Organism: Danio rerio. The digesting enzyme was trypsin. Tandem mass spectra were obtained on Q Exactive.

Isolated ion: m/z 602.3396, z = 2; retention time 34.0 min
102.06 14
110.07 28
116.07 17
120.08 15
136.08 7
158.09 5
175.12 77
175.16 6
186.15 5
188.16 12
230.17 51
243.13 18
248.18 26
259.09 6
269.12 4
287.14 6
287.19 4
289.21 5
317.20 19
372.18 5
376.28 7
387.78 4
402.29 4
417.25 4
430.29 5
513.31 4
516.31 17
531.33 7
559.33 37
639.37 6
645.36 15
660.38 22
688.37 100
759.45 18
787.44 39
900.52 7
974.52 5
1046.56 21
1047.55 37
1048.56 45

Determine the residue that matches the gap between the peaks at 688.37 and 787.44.
Observed difference: 99.07. Matching residue: valine (V). Residue mass: 99.07.

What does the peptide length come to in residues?
It contains 8 residues.

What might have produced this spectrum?
(tmt)-SLEEVIER (near certain)

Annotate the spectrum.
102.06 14 immonium E
110.07 28 n/a
116.07 17 n/a
120.08 15 n/a
136.08 7 n/a
158.09 5 y1-17
175.12 77 y1
175.16 6 n/a
186.15 5 n/a
188.16 12 n/a
230.17 51 cleaved tag
243.13 18 internal LE
248.18 26 n/a
259.09 6 internal EE
269.12 4 n/a
287.14 6 y2-17
287.19 4 n/a
289.21 5 a1
317.20 19 b1
372.18 5 internal LEE
376.28 7 n/a
387.78 4 n/a
402.29 4 a2
417.25 4 y3
430.29 5 b2
513.31 4 n/a
516.31 17 y4
531.33 7 a3
559.33 37 b3
639.37 6 n/a
645.36 15 y5
660.38 22 a4
688.37 100 b4
759.45 18 a5
787.44 39 b5
900.52 7 b6
974.52 5 n/a
1046.56 21 n/a
1047.55 37 n/a
1048.56 45 n/a